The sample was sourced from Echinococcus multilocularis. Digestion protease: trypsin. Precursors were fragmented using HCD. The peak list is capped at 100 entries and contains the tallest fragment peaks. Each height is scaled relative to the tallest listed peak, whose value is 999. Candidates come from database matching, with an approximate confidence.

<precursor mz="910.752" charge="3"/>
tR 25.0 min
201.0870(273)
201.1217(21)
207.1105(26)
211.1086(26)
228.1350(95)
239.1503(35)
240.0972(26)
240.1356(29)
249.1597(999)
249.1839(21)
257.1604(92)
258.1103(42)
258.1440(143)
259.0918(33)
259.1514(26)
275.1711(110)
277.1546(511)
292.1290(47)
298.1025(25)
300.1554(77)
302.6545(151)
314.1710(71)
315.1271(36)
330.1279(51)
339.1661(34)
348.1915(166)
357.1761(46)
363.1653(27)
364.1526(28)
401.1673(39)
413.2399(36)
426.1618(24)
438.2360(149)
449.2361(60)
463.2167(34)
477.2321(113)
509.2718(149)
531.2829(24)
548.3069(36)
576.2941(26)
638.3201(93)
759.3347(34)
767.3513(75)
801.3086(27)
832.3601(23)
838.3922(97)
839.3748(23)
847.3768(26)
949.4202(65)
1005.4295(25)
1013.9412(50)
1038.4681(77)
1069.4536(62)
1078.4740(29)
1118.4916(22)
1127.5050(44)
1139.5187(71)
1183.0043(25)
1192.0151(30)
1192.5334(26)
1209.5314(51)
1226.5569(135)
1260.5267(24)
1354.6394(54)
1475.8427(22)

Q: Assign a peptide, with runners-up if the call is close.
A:
1) YLAEVQEGEQNDKSTEAAEEAYQK - firm

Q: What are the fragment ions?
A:
mz,ion
201.0870,internal AE
211.1086,y3-NH3++
228.1350,internal VQ
249.1597,a2
257.1604,y2-H2O
258.1440,y2-NH3
259.0918,internal EE
275.1711,y2
277.1546,b2
292.1290,internal YQ
300.1554,internal AEV
314.1710,internal LAE
315.1271,internal QEG
330.1279,internal AEE
339.1661,internal EVQ-H2O
348.1915,b3
357.1761,internal EVQ
363.1653,internal AYQ
401.1673,internal EAAE
413.2399,internal LAEV
438.2360,y3
449.2361,a4
477.2321,b4
509.2718,y4
548.3069,a5
576.2941,b5
638.3201,y5
767.3513,y6
838.3922,y7
847.3768,y15-H2O++
949.4202,y17++
1005.4295,y18-NH3++
1013.9412,y18++
1038.4681,y9
1069.4536,y19-NH3++
1118.4916,y20-H2O++
1127.5050,y20++
1139.5187,y10
1183.0043,y21-H2O++
1192.0151,y21++
1209.5314,y11-NH3
1226.5569,y11
1354.6394,y12

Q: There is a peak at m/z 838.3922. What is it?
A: m/z 838.3922 is y7: the last 7 residues (AEEAYQK), charge 1+.

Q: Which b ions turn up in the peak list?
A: b2, b3, b4 and b5.

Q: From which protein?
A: 14-3-3 protein homolog 2 (Q8MM75), residues 140 to 163 (not unique: other genes encoding it, 1).